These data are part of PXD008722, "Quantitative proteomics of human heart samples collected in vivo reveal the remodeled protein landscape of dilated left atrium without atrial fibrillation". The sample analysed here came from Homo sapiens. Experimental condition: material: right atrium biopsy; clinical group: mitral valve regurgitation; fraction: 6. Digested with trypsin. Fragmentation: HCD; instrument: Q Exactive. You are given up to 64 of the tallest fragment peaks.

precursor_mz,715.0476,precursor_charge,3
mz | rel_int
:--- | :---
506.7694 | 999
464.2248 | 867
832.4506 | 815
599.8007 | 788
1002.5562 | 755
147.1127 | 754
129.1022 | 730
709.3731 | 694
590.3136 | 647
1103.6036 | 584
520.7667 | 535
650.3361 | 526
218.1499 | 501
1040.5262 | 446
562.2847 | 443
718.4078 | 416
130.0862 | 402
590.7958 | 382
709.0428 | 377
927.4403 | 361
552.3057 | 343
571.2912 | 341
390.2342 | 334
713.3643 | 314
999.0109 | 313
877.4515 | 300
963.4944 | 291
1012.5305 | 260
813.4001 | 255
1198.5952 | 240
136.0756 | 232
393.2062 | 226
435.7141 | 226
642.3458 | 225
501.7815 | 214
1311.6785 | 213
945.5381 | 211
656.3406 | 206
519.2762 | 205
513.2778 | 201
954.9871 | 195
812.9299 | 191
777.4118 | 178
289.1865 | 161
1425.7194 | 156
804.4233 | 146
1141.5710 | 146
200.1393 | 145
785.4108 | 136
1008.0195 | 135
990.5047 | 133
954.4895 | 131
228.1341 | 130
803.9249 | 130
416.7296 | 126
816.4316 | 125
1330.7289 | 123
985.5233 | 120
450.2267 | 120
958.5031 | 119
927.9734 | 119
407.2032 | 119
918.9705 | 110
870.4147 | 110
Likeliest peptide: LNERHYGGLTGLNKAETAAK (very high)
Monoisotopic mass: 2142.1182 Da
Precursor mass error: +1.3 ppm
Explained intensity: 90%
Bond coverage: 17 of 19
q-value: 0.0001
Neutral mass: 2142.121 Da
Order not fixed by the main ion series: L1-N2, E3-R4
Assigned peaks: y1-18 at 129.1022; y1-17 at 130.0862; Imm-Y at 136.0756; y1 at 147.1127; a2 at 200.1393; y2 at 218.1499; b2 at 228.1341; y3 at 289.1865; y4 at 390.2342; b6^2+ at 407.2032; y8^2+ at 416.7296; b7^2+ at 435.7141; b8^2+ at 464.2248; y10^2+ at 501.7815; b4 at 513.2778; y5 at 519.2762; b9^2+ at 520.7667; y11^2+ at 552.3057; b10-18^2+ at 562.2847; b10^2+ at 571.2912; y6 at 590.3136; b11-18^2+ at 590.7958; b11^2+ at 599.8007; b5 at 650.3361; b12^2+ at 656.3406; parent-18^3+ at 709.0428; parent-17^3+ at 709.3731; b13^2+ at 713.3643; y7 at 718.4078; b14^2+ at 777.4118; b15-18^2+ at 803.9249; b15-17^2+ at 804.4233; b15^2+ at 812.9299; b6 at 813.4001; y8 at 832.4506; b7 at 870.4147; b16^2+ at 877.4515; b17-18^2+ at 918.9705; b8 at 927.4403; b17^2+ at 927.9734; y9 at 945.5381; b18-18^2+ at 954.4895; b18-17^2+ at 954.9871; y18^2+ at 958.5031; b18^2+ at 963.4944; y10-17 at 985.5233; b19-17^2+ at 990.5047; b19^2+ at 999.0109; y10 at 1002.5562; a9 at 1012.5305; b9 at 1040.5262; y11 at 1103.6036; b10 at 1141.5710; b11 at 1198.5952; b12 at 1311.6785; y14 at 1330.7289; b13 at 1425.7194